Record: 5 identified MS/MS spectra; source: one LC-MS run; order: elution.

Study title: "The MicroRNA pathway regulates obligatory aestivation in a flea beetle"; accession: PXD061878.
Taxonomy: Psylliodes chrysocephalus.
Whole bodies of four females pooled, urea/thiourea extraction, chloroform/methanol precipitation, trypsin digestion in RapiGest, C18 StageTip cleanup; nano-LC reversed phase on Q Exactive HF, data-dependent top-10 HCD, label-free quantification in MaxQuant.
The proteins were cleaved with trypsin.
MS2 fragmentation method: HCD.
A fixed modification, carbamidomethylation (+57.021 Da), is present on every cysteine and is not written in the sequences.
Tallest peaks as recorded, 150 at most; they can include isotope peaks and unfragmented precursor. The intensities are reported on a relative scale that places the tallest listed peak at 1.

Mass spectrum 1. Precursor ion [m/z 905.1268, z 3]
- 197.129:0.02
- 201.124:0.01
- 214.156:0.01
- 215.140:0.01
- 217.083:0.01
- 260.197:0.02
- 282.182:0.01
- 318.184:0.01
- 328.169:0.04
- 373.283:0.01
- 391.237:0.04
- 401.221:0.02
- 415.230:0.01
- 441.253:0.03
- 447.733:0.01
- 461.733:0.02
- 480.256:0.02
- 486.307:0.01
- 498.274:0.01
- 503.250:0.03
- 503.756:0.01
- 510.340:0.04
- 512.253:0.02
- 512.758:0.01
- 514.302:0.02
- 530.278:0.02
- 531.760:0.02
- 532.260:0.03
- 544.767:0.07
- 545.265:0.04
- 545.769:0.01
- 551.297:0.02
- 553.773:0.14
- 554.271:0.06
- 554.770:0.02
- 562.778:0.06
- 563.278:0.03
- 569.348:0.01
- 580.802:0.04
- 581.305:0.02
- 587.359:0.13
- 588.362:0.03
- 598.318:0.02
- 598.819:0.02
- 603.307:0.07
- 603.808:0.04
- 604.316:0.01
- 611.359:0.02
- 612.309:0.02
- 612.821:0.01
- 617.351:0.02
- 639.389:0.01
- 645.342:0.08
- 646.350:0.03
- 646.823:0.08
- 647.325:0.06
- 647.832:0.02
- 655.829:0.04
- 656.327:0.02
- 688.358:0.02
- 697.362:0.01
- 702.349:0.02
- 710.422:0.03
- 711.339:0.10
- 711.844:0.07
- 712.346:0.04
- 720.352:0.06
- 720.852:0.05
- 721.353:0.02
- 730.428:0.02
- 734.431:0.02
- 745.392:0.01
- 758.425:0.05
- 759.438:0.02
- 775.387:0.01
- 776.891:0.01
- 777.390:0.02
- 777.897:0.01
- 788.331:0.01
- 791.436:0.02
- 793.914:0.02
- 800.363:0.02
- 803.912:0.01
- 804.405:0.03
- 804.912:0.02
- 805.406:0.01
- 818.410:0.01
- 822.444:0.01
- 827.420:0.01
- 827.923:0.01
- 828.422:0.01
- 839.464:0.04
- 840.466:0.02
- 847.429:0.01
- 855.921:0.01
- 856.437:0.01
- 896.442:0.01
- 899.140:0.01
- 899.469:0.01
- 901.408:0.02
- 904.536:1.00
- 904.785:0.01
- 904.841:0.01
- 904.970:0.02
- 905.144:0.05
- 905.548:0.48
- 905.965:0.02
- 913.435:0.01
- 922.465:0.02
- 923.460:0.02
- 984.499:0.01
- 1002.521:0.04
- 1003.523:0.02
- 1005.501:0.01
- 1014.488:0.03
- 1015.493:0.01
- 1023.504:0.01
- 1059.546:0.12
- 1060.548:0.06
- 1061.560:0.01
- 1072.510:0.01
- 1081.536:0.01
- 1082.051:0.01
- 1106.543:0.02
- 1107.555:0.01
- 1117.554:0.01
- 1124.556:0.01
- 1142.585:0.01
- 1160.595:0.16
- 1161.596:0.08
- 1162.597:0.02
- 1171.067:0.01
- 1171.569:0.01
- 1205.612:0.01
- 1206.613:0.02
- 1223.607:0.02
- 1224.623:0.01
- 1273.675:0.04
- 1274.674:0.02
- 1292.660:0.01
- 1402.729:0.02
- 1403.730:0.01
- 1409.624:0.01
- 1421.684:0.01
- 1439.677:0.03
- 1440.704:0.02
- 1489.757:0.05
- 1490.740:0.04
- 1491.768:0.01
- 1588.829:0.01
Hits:
1. AASHLAHSFTTVSEITGYEAEHLLK with an M+1 precursor (99%)
Calculated monoisotopic mass: 2711.3555 Da
Residues the ladder does not order: A1-S3, H4-L5, L24-K25
Peak annotations: 197.13 int IT-H2O, 201.12 int TV, 215.14 int IT, 217.08 int SE, 260.20 y2, 373.28 y3, 461.73 b9++, 480.26 b5, 503.25 b10-H2O++, 503.76 b10-H2O++ isotope, 510.34 y4, 512.25 b10++, 512.76 b10++ isotope, 530.28 y9++, 551.30 b6, 553.77 b11-H2O++, 554.27 b11-H2O++ isotope, 554.77 b11-H2O++ 2nd isotope, 562.78 b11++, 563.28 b11++ isotope, 580.80 y10++, 581.31 y10++ isotope, 603.31 b12-H2O++, 603.81 b12-H2O++ isotope, 612.31 b12++, 639.39 y5, 646.82 b13-H2O++, 647.33 b13-H2O++ isotope, 647.83 b13-H2O++ 2nd isotope, 655.83 b13++, 656.33 b13++ isotope, 688.36 b7, 710.42 y6, 711.34 b14-H2O++, 711.84 b14-H2O++ isotope, 712.35 b14-H2O++ 2nd isotope, 720.35 b14++, 720.85 b14++ isotope, 721.35 b14++ 2nd isotope, 745.39 y13++, 775.39 b8, 776.89 b15++, 777.39 b15++ isotope, 777.90 b15++ 2nd isotope, 818.41 b16-H2O++, 822.44 y7-NH3, 827.42 b16++, 827.92 b16++ isotope, 828.42 y22+++, 839.46 y7, 840.47 y7 isotope, 855.92 b17++, 922.47 b9, 923.46 b9 isotope, 984.50 y8-H2O, 1002.52 y8, 1003.52 y8 isotope, 1005.50 b10-H2O, 1023.50 b10, 1059.55 y9, 1060.55 y9 isotope, 1061.56 y9 2nd isotope, 1081.54 y19++, 1106.54 b11-H2O, 1107.56 b11-H2O isotope, 1124.56 b11, 1142.59 y10-H2O, 1160.60 y10, 1161.60 y10 isotope, 1162.60 y10 2nd isotope, 1205.61 b12-H2O, 1206.61 b12-H2O isotope, 1223.61 b12, 1273.68 y11, 1274.67 y11 isotope, 1292.66 b13-H2O, 1402.73 y12, 1403.73 y12 isotope, 1421.68 b14-H2O, 1439.68 b14, 1489.76 y13, 1588.83 y14

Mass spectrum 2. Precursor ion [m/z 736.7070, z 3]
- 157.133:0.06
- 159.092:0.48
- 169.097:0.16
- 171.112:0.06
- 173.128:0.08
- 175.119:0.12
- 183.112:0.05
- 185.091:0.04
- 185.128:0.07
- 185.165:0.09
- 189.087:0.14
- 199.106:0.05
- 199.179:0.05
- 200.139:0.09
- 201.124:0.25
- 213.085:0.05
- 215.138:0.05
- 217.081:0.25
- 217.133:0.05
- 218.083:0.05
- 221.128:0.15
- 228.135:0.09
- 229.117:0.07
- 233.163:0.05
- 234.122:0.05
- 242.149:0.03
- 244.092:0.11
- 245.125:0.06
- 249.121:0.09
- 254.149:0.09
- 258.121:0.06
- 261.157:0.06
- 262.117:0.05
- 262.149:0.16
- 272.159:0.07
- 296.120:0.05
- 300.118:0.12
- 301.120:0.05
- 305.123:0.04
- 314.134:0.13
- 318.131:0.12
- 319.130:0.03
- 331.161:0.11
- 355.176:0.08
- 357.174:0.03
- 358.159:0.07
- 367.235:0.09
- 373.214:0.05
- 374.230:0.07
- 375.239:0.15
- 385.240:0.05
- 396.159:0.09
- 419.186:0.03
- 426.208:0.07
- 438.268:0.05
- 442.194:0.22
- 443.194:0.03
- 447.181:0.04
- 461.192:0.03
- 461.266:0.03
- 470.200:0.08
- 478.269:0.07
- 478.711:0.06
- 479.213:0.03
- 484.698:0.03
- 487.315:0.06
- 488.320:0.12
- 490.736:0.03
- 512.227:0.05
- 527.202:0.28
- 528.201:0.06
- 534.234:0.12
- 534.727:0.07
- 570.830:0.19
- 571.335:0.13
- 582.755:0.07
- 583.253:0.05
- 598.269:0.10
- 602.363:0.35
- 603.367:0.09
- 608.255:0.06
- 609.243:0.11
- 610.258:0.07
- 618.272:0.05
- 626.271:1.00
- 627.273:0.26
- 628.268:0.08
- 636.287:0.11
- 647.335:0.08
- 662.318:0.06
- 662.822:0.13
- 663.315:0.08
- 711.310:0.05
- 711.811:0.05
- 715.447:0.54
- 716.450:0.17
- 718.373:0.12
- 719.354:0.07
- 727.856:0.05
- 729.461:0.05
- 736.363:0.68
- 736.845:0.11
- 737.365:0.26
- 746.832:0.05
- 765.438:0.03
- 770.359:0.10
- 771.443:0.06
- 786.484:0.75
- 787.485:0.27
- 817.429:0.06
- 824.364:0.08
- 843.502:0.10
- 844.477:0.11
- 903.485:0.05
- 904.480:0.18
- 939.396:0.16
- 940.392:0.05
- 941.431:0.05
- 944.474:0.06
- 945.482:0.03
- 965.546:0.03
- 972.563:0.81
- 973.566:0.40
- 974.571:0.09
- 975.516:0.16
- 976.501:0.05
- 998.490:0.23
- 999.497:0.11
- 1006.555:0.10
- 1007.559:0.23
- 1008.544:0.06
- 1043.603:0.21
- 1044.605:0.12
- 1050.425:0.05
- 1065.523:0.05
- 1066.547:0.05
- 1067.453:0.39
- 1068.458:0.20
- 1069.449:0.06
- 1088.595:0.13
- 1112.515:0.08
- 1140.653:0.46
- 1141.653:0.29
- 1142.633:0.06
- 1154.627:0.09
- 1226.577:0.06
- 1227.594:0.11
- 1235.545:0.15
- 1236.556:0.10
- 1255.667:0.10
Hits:
1. NSGHMVPTDQPAWALNLISR with an M+1 precursor (99%)
Calculated monoisotopic mass: 2206.0953 Da
Residues the ladder does not order: N1-H4, P7-T8
Peak annotations: 157.13 int AL-CO, 159.09 imm(W), 169.10 int PA, 171.11 int PT-CO, 173.13 int IS-CO, 175.12 y1, 183.11 int IS-H2O, 185.13 int AL, 189.09 int TD-CO, 199.11 int PT, 200.14 int LN-CO, 201.12 int IS, 217.08 int TD, 218.08 int TD isotope, 228.14 int LN, 244.09 int DQ, 245.13 y2-NH3, 258.12 int AW, 262.15 y2, 305.12 b6-NH3++, 314.13 int PTD, 355.18 int PAW, 375.24 y3, 396.16 b4, 442.19 int PTDQ, 443.19 int PTDQ isotope, 461.19 b9-H2O++, 470.20 b9++, 478.27 y8-NH3++, 488.32 y4, 527.20 b5, 528.20 b5 isotope, 534.23 b10++, 570.83 y10++, 571.34 y10++ isotope, 582.76 b11++, 583.25 b11++ isotope, 602.36 y5, 603.37 y5 isotope, 608.26 b6-H2O, 609.24 b6-NH3, 618.27 b12++, 626.27 b6, 627.27 b6 isotope, 711.31 b13++, 711.81 b13++ isotope, 715.45 y6, 716.45 y6 isotope, 746.83 b14++, 786.48 y7, 787.49 y7 isotope, 824.36 b8, 939.40 b9, 940.39 b9 isotope, 972.56 y8, 973.57 y8 isotope, 974.57 y8 2nd isotope, 1043.60 y9, 1044.61 y9 isotope, 1050.43 b10-NH3, 1067.45 b10, 1068.46 b10 isotope, 1140.65 y10, 1141.65 y10 isotope, 1235.55 b12, 1236.56 b12 isotope

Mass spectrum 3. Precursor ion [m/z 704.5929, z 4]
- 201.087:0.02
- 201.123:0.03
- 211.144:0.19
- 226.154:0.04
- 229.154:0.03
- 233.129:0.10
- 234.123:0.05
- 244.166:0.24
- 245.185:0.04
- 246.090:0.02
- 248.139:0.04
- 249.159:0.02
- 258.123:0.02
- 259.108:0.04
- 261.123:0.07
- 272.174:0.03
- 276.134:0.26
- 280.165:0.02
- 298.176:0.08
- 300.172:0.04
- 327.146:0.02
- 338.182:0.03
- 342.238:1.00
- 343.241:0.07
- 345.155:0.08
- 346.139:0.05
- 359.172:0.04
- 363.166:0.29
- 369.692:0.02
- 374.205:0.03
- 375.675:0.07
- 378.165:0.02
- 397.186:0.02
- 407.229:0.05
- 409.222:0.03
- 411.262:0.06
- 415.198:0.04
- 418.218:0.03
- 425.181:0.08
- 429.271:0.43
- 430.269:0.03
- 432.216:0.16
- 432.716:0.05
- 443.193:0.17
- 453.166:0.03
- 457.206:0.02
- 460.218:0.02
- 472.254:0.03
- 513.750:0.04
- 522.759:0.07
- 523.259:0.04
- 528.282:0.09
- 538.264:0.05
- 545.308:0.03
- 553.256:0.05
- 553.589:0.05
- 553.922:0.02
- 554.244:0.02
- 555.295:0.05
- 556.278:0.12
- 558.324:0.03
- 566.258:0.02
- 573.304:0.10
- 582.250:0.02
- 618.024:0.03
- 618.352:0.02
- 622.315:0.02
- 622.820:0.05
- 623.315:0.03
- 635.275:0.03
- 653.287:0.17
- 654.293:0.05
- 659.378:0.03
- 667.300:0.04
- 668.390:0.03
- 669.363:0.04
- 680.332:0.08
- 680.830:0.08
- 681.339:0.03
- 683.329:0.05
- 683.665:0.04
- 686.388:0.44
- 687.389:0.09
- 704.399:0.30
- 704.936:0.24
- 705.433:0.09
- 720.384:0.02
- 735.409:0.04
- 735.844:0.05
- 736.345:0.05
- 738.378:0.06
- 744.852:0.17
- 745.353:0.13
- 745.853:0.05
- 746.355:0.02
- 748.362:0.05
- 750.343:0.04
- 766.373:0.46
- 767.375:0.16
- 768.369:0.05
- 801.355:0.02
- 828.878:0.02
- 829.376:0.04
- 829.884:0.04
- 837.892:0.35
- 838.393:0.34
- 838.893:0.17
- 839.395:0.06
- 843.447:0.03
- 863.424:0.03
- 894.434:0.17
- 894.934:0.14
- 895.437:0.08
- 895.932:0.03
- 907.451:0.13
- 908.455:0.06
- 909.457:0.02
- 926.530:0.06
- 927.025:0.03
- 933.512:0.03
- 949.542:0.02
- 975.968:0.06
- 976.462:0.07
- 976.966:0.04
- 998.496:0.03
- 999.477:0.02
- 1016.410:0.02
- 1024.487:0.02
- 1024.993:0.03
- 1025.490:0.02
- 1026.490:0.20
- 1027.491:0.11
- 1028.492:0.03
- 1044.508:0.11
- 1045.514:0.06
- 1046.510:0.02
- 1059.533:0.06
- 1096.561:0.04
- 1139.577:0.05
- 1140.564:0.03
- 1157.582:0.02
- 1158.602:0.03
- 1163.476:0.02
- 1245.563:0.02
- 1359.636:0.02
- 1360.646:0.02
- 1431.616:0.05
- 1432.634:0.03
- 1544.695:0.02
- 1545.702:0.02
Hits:
1. VTHAEDLPYLWEDSLHGDLSQYPK with an M+2 precursor (99%)
Calculated monoisotopic mass: 2812.3344 Da
Residues the ladder does not order: V1-T2, G17-D18, S20-Q21, P23-K24
Peak annotations: 201.12 b2, 226.15 y2-H2O, 244.17 y2, 327.15 b6++, 338.18 b3, 374.21 int LPY, 407.23 y3, 409.22 b4, 432.22 b8++, 432.72 b8++ isotope, 513.75 b9++, 522.76 y9++, 523.26 y9++ isotope, 538.26 b5, 622.32 y5, 622.82 y11++, 623.32 y5 isotope, 635.28 b6-H2O, 653.29 b6, 654.29 b6 isotope, 680.33 y12++, 680.83 y12++ isotope, 683.33 y17+++, 683.67 y17+++ isotope, 735.41 y6, 735.84 y13-H2O++, 736.35 y13-H2O++ isotope, 738.38 a7, 744.85 y13++, 745.35 y13++ isotope, 745.85 y13++ 2nd isotope, 746.36 y13++ 3rd isotope, 748.36 b7-H2O, 766.37 b7, 767.38 b7 isotope, 828.88 b14++, 829.38 y14-NH3++, 829.88 y14-NH3++ isotope, 837.89 y14++, 838.39 y14++ isotope, 838.89 y14++ 2nd isotope, 839.40 y14++ 3rd isotope, 863.42 b8, 894.43 y15++, 894.93 y15++ isotope, 895.44 y15++ 2nd isotope, 895.93 y15++ 3rd isotope, 907.45 y8, 908.46 y8 isotope, 909.46 y8 2nd isotope, 975.97 y16++, 976.46 y16++ isotope, 976.97 y16++ 2nd isotope, 998.50 a9, 1024.49 y17++, 1024.99 y17++ isotope, 1025.49 y17++ 2nd isotope, 1026.49 b9, 1027.49 b9 isotope, 1028.49 b9 2nd isotope, 1044.51 y9, 1045.51 y9 isotope, 1046.51 y9 2nd isotope, 1139.58 b10, 1140.56 y10-NH3, 1157.58 y10, 1359.64 y12, 1360.65 y12 isotope

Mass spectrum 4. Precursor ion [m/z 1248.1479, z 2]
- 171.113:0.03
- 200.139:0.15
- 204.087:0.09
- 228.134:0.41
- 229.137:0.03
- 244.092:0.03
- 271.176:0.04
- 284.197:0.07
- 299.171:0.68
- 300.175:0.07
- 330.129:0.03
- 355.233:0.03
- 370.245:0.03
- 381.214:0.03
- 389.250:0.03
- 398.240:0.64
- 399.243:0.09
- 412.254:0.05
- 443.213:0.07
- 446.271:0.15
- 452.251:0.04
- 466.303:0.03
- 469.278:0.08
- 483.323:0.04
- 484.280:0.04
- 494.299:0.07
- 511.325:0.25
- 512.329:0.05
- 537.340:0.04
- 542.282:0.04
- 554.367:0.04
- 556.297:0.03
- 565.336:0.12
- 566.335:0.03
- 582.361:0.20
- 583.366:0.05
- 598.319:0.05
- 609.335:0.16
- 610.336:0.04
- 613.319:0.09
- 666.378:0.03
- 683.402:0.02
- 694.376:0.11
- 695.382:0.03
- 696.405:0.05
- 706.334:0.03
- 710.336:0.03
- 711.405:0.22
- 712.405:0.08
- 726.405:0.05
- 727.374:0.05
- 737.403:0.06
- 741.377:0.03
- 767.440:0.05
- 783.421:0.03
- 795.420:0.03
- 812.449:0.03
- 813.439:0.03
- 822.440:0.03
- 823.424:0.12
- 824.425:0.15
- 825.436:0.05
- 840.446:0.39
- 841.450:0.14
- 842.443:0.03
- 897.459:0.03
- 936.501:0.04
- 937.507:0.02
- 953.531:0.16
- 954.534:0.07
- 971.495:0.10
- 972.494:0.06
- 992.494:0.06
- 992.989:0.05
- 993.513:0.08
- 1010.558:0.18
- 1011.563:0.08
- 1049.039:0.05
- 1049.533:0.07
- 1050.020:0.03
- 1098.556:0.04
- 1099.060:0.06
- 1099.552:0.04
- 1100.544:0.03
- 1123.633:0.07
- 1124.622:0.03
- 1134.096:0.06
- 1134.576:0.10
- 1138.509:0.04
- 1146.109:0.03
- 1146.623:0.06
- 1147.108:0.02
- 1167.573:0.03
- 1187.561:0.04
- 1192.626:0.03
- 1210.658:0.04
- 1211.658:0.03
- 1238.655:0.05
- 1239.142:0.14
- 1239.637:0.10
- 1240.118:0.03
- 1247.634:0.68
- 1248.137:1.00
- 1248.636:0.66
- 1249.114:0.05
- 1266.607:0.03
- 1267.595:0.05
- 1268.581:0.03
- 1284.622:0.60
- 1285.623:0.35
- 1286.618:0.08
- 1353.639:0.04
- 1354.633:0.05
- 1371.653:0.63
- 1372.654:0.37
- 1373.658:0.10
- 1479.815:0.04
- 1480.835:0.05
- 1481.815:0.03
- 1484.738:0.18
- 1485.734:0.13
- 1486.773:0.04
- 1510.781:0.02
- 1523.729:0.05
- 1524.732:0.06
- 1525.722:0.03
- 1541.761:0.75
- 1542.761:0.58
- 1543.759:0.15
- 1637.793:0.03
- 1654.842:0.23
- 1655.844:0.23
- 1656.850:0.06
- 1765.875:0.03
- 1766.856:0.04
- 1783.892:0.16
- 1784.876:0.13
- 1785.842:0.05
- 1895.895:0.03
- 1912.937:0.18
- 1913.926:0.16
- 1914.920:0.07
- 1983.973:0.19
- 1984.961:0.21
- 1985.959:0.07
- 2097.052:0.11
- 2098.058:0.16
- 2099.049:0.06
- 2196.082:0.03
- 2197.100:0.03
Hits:
1. NIAVLAEEIGLSPSEFSQYGNKK with an M+1 precursor (99%)
Calculated monoisotopic mass: 2493.2751 Da
Residues the ladder does not order: N1-I2, S14-E15, N21-K23
Peak annotations: 171.11 int AV, 200.14 a2, 228.13 b2, 229.14 b2 isotope, 271.18 a3, 284.20 int IAV, 299.17 b3, 300.18 b3 isotope, 330.13 int AEE, 355.23 int AVLA, 370.25 a4, 381.21 b4-NH3, 389.25 y3, 398.24 b4, 399.24 b4 isotope, 443.21 int LAEE, 446.27 y4, 494.30 b5-NH3, 511.33 b5, 512.33 b5 isotope, 554.37 a6, 565.34 b6-NH3, 566.34 b6-NH3 isotope, 582.36 b6, 583.37 b6 isotope, 609.34 y5, 610.34 y5 isotope, 694.38 b7-NH3, 695.38 b7-NH3 isotope, 711.41 b7, 712.41 b7 isotope, 737.40 y6, 812.45 a8, 822.44 b8-H2O, 823.42 b8-NH3, 824.43 y7, 825.44 y7 isotope, 840.45 b8, 841.45 b8 isotope, 936.50 b9-NH3, 937.51 b9-NH3 isotope, 953.53 b9, 954.53 b9 isotope, 971.50 y8, 972.49 y8 isotope, 992.49 y18++, 992.99 y18++ isotope, 993.51 b10-NH3, 1010.56 b10, 1011.56 b10 isotope, 1049.04 y19++, 1049.53 y19++ isotope, 1098.56 y20++, 1099.06 y20++ isotope, 1099.55 y20++ 2nd isotope, 1123.63 b11, 1134.10 y21++, 1187.56 y10, 1210.66 b12, 1211.66 b12 isotope, 1238.66 p-H2O++, 1239.14 p-NH3++, 1239.64 p-NH3++ isotope, 1266.61 y11-H2O, 1267.60 y11-NH3, 1284.62 y11, 1285.62 y11 isotope, 1286.62 y11 2nd isotope, 1353.64 y12-H2O, 1354.63 y12-NH3, 1371.65 y12, 1372.65 y12 isotope, 1373.66 y12 2nd isotope, 1484.74 y13, 1485.73 y13 isotope, 1524.73 y14-NH3, 1541.76 y14, 1542.76 y14 isotope, 1543.76 y14 2nd isotope, 1654.84 y15, 1655.84 y15 isotope, 1656.85 y15 2nd isotope, 1765.88 y16-H2O, 1766.86 y16-NH3, 1783.89 y16, 1895.90 y17-NH3, 1912.94 y17, 1913.93 y17 isotope, 1914.92 y17 2nd isotope, 1983.97 y18, 1984.96 y18 isotope, 1985.96 y18 2nd isotope, 2097.05 y19, 2098.06 y19 isotope, 2099.05 y19 2nd isotope

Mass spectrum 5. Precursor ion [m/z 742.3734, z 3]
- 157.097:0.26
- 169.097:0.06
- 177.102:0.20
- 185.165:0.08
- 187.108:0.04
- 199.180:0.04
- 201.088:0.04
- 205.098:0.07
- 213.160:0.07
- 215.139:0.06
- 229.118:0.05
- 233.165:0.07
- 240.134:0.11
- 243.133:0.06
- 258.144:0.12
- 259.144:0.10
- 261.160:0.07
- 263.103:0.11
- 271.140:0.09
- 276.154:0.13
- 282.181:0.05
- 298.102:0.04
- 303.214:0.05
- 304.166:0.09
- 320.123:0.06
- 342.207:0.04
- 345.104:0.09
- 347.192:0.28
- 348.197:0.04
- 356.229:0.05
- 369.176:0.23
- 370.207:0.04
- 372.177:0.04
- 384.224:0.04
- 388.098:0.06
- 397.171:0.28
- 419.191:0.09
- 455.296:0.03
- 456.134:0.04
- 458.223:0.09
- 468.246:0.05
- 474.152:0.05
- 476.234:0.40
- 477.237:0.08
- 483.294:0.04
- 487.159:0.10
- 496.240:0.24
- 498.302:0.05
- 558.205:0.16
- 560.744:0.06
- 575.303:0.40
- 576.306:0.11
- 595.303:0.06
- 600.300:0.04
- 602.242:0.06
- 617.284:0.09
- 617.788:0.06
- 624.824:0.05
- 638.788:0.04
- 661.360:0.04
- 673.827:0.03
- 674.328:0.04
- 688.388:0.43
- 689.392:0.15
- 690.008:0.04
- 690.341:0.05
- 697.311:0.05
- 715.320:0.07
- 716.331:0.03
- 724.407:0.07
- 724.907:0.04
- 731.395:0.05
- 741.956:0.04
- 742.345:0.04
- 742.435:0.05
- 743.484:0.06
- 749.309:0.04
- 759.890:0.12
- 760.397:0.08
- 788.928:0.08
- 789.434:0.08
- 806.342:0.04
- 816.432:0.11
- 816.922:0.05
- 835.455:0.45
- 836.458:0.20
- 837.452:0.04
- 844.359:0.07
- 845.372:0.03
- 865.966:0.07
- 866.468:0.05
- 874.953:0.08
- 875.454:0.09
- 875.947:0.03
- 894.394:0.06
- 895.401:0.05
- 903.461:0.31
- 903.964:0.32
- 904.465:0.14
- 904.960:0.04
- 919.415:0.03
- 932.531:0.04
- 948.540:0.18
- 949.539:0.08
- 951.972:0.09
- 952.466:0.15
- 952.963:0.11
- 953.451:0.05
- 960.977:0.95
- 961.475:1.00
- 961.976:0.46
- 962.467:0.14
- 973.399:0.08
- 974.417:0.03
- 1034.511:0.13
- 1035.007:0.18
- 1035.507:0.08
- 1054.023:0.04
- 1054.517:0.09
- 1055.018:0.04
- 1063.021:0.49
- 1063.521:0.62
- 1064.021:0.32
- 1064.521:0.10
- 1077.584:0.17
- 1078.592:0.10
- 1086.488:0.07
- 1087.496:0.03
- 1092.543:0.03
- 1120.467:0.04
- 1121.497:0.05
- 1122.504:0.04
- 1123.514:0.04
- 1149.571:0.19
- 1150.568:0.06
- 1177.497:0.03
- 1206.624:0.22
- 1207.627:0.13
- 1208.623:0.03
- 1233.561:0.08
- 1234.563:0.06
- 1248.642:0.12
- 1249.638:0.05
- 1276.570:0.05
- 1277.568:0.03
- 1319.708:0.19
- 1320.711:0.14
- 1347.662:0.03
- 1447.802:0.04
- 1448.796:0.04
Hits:
1. VGFN[Deamidated]GGDEKLEELFLVEAEK with an M+1 precursor (90%)
Calculated monoisotopic mass: 2223.0947 Da
Residues the ladder does not order: G5-D7, E19-K20
Peak annotations: 157.10 b2, 177.10 int GF-CO, 185.17 int LV-CO, 201.09 int EA, 205.10 int GF, 213.16 int LV, 215.14 int LE-CO, 229.12 int VE, 233.17 int LF-CO, 243.13 int LE, 258.14 y2-H2O, 261.16 int LF, 263.10 int FN[Deamidated], 276.15 y2, 304.17 b3, 320.12 int GFN[Deamidated], 345.10 int N[Deamidated]GGD, 347.19 y3, 348.20 y3 isotope, 372.18 int LEE, 419.19 b4, 458.22 y4-H2O, 476.23 y4, 477.24 y4 isotope, 575.30 y5, 576.31 y5 isotope, 595.30 y10-NH3++, 638.79 b12++, 688.39 y6, 689.39 y6 isotope, 690.01 y18+++, 690.34 y18+++ isotope, 724.41 y12++, 724.91 y12++ isotope, 788.93 y13++, 789.43 y13++ isotope, 835.46 y7, 836.46 y7 isotope, 903.46 y16++, 903.96 y16++ isotope, 904.47 y16++ 2nd isotope, 904.96 y16++ 3rd isotope, 948.54 y8, 949.54 y8 isotope, 951.97 y17-H2O++, 952.47 y17-NH3++, 952.96 y17-NH3++ isotope, 960.98 y17++, 961.48 y17++ isotope, 961.98 y17++ 2nd isotope, 1034.51 y18++, 1035.01 y18++ isotope, 1035.51 y18++ 2nd isotope, 1054.02 y19-H2O++, 1054.52 y19-H2O++ isotope, 1055.02 y19-H2O++ 2nd isotope, 1063.02 y19++, 1063.52 y19++ isotope, 1064.02 y19++ 2nd isotope, 1064.52 y19++ 3rd isotope, 1077.58 y9, 1078.59 y9 isotope, 1206.62 y10, 1207.63 y10 isotope, 1208.62 y10 2nd isotope, 1276.57 b12, 1277.57 b12 isotope, 1319.71 y11, 1320.71 y11 isotope, 1447.80 y12, 1448.80 y12 isotope